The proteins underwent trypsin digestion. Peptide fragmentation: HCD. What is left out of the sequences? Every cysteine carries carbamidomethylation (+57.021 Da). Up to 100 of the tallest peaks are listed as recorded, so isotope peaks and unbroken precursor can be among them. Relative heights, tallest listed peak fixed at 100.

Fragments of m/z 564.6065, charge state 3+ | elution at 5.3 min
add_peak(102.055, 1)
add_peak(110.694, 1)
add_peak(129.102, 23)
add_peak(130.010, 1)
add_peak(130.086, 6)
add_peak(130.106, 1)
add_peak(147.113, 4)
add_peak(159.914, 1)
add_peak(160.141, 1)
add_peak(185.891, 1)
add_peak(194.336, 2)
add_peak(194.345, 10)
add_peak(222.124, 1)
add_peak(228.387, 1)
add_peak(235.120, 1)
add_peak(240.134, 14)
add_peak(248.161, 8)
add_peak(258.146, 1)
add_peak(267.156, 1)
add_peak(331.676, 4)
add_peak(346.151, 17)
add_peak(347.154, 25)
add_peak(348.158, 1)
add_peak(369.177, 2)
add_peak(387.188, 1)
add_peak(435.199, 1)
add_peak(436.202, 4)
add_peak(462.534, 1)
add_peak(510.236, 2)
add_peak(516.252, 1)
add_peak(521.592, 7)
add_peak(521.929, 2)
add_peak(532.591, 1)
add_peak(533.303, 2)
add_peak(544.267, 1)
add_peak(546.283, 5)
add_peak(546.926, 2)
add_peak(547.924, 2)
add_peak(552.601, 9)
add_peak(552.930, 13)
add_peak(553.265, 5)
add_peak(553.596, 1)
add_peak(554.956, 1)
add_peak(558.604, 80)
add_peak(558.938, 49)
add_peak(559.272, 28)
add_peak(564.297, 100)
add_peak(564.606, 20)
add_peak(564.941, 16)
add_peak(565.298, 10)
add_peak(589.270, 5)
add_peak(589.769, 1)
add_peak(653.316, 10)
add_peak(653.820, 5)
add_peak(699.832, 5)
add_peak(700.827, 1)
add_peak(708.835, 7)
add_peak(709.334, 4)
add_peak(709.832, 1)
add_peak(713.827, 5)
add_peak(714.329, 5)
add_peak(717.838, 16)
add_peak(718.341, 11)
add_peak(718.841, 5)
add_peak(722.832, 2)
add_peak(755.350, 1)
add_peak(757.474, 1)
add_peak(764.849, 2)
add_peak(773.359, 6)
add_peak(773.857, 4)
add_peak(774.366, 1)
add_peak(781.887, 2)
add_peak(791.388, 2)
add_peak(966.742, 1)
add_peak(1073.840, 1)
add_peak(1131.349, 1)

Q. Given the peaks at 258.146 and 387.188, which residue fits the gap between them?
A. The spacing of 129.042 matches glutamate (E), whose residue mass is 129.043.

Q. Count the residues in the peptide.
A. Its length is 13 residues.

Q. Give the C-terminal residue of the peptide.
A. Lysine, K.

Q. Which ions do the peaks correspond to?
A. 147.113: y1 +K; 248.161: y2 +T; 533.303: y4 +RE; 267.156: y4^2+; 331.676: y5^2+ +E; 791.388: y6 +E; 589.270: y9^2+ +EEQ; 653.316: y10^2+ +K; 717.838: y11^2+ +E; 781.887: y12^2+ +K; 521.592: y12^3+; 258.146: b2 +EK; 387.188: b3 +E; 773.359: b6 +KEE; 722.832: b11^2+; 129.102: y1-H2O; 130.086: y1-NH3; 708.835: y11-H2O^2+; 240.134: b2-H2O; 369.177: b3-H2O; 755.350: b6-H2O; 713.827: b11-H2O^2+; 764.849: b12-NH3^2+; 102.055: a1; 558.604: parent-H2O^3+; 564.606: parent^3+; 130.106: y1-H2O isotope; 521.929: y12^3+ isotope; 558.938: parent-H2O^3+ isotope; 559.272: parent-H2O^3+ 2nd isotope; 564.941: parent^3+ isotope; 589.769: y9^2+ isotope; 653.820: y10^2+ isotope; 709.334: y11-H2O^2+ isotope; 709.832: y11-H2O^2+ 2nd isotope; 714.329: b11-H2O^2+ isotope; 718.341: y11^2+ isotope; 718.841: y11^2+ 2nd isotope; 774.366: b6 isotope

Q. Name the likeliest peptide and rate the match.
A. EKEKEEQEERETK
ID confidence: 99%